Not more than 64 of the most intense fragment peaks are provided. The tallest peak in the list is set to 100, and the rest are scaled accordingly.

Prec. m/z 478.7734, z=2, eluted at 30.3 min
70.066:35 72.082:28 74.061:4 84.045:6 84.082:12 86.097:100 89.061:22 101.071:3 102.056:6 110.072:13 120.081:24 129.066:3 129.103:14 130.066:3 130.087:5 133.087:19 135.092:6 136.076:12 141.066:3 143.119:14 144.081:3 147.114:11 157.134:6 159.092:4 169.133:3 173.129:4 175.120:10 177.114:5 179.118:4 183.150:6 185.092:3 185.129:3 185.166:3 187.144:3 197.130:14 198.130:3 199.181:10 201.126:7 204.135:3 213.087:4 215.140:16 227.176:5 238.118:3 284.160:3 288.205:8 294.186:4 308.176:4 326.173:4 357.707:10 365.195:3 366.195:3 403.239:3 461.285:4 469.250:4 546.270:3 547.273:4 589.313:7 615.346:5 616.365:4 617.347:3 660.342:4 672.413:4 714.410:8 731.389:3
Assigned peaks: nothing assigned
Candidate: not identified
Observed mass: 955.532 Da

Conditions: Sample from Homo sapiens. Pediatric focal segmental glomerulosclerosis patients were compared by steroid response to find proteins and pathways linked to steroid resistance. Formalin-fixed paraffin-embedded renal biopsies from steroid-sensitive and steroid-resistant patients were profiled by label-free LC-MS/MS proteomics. Proteolytic enzyme: trypsin. The instrument was Q Exactive HF, and the fragmentation method was HCD.